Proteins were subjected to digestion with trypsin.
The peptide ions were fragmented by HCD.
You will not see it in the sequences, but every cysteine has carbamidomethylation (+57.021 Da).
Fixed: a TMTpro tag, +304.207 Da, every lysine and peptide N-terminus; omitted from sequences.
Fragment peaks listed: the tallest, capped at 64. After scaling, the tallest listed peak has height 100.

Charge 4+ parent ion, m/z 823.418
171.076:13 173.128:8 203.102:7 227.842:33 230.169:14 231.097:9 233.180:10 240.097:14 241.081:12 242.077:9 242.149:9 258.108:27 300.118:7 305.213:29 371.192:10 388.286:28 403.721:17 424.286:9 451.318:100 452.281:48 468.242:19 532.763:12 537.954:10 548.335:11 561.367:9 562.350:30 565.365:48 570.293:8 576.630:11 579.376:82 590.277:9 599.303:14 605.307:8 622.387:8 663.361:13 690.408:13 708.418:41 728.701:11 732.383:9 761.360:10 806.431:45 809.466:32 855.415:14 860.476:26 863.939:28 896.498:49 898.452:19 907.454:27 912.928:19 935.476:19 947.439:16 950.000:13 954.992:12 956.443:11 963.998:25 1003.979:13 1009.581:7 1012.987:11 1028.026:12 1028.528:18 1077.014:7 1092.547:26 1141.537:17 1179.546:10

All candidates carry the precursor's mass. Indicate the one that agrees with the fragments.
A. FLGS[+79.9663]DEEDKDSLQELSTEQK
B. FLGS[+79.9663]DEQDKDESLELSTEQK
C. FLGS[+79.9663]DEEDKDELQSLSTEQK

Candidate A. Per candidate, the matched b and y ions number 15 for A, 11 for B and 12 for C.

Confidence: almost certain, 99%
Marked peaks: 203.102 [TE-CO internal]; 231.097 [TE internal]; 240.097 [QE-H2O internal]; 242.149 [LQ internal]; 258.108 [QE internal]; 305.213 [tag ion]; 371.192 [LQE internal]; 424.286 [a1+]; 451.318 [y1+]; 452.281 [b1+]; 548.335 [DK internal]; 561.367 [y2-H2O+]; 562.350 [y2-NH3+]; 565.365 [b2+]; 579.376 [y2+]; 622.387 [b3+]; 663.361 [DKD internal]; 690.408 [y3-H2O+]; 708.418 [y3+]; 806.431 [b5-H3PO4+]; 809.466 [y4+]; 855.415 [b9++]; 863.939 [b10-H3PO4++]; 896.498 [y5+]; 907.454 [b11-H3PO4++]; 912.928 [b10++]; 935.476 [b6-H3PO4+]; 947.439 [b11-H2O++]; 956.443 [b11++]; 963.998 [b12-H3PO4++]; 1003.979 [b12-H2O++]; 1009.581 [y6+]; 1012.987 [b12++]; 1028.026 [b13-H3PO4++]; 1028.528 [b13-H3PO4++ isotope]; 1077.014 [b13++]; 1092.547 [b14-H3PO4++]; 1141.537 [b14++]; 1179.546 [b8-H3PO4+]